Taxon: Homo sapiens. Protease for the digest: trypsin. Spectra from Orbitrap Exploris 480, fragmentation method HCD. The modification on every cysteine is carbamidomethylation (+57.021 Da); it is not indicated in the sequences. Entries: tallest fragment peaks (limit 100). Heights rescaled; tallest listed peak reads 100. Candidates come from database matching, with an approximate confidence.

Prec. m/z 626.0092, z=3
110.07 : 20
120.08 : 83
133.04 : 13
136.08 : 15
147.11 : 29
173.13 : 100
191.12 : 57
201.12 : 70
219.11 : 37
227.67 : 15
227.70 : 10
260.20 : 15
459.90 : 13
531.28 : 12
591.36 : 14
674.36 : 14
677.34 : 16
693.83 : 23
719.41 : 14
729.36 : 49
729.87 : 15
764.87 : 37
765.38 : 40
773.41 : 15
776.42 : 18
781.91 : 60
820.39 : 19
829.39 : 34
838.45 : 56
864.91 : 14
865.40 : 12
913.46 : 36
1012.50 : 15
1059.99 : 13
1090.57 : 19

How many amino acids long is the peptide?
A total of 16 residues.

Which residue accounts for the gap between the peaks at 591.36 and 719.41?
Spacing 128.05 -> glutamine (Q), residue mass 128.06.

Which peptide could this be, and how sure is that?
* SLLSQEKEELQMSLLK | very high

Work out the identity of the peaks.
147.11,y1
173.13,a2
201.12,b2
260.20,y2
591.36,y5
674.36,y11^2
719.41,y6
729.87,y12-NH3^2
773.41,y13-NH3^2
781.91,y13^2
838.45,y14^2
1090.57,y9